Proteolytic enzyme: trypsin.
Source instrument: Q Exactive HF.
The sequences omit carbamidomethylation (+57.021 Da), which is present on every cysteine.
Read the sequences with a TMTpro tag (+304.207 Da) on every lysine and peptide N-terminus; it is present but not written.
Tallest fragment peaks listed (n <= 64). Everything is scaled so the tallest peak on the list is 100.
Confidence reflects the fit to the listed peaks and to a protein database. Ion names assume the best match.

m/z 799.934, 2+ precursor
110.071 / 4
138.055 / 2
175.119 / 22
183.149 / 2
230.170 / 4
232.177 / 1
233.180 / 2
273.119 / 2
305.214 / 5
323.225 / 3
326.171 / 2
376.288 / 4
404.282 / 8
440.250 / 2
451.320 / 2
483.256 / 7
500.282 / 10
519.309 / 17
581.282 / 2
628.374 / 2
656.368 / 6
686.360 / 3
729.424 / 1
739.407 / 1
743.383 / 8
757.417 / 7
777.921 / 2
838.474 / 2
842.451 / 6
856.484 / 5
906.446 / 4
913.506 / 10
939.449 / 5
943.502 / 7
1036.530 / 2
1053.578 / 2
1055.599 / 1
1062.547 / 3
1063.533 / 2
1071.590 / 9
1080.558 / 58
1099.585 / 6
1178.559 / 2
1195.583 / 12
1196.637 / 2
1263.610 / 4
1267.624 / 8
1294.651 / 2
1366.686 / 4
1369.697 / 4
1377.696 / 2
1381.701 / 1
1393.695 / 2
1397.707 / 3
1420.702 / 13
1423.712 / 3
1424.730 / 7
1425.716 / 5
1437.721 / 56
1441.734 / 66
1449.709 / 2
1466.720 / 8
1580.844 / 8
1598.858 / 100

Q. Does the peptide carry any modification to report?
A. No, nothing to report.

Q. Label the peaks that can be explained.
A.
175.119 → y1
500.282 → y4
686.360 → y5
743.383 → y6
842.451 → y7
943.502 → y8
1080.558 → y9
1195.583 → y10
404.282 → b1
519.309 → b2
656.368 → b3
757.417 → b4
856.484 → b5
913.506 → b6
1099.585 → b7
1196.637 → b8
273.119 → y2-NH3
483.256 → y4-NH3
1062.547 → y9-H2O
1063.533 → y9-NH3
1178.559 → y10-NH3
739.407 → b4-H2O
838.474 → b5-H2O
376.288 → a1
628.374 → a3
729.424 → a4
1071.590 → a7
1598.858 → p
326.171 → int PLD
110.071 → immonium H
305.214 → whole tag

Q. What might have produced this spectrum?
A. VDHTVGWPLDR (prob. 99%)

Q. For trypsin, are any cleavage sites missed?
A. No.